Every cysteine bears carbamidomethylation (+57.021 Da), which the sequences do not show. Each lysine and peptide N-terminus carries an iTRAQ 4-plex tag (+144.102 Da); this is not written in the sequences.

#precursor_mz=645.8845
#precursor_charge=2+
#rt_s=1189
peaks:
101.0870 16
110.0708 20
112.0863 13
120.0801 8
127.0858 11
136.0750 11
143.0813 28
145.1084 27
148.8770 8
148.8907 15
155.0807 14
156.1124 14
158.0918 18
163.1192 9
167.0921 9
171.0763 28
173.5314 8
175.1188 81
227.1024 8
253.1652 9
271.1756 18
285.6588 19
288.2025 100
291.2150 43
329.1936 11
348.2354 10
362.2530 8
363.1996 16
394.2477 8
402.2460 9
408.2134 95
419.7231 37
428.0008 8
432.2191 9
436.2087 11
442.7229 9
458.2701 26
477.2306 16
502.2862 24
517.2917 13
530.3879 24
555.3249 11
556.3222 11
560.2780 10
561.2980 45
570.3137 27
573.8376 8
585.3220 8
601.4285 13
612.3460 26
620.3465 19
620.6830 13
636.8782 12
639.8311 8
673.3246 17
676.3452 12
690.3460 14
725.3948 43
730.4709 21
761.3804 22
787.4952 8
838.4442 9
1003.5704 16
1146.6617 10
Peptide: LKAEGSEIR
Match confidence: 0.99
Elemental formula: C50[13C]6H99N15[15N]2O17 | Monoisotopic mass: 1289.7547 Da | Precursor error: -0.2 ppm | Backbone bonds with an ion: 7 of 8 | Measured neutral mass: 1289.754 Da | Order not fixed by the main ion series: S6-E7
What each peak is: Imm-R-NH3 at 112.0863 | whole tag at 145.1084 | y1-NH3 at 158.0918 | y1 at 175.1188 | y2-NH3 at 271.1756 | y2 at 288.2025 | b5++ at 394.2477 | b7++ at 502.2862 | y8++ at 517.2917 | b2 at 530.3879 | y5 at 561.2980 | b3 at 601.4285 | precursor-H2O++ at 636.8782 | y6-NH3 at 673.3246 | y6 at 690.3460 | b4 at 730.4709 | y7 at 761.3804 | b5 at 787.4952 | b7 at 1003.5704

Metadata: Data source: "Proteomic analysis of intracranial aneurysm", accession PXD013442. Origin (species): Homo sapiens. Conditions of this sample: material: brain vessel tissue; groups in itraq mix: control and three intracranial aneurysm subgroups (pooled). Digestion protease: trypsin. MS/MS on LTQ Orbitrap, fragmentation by HCD.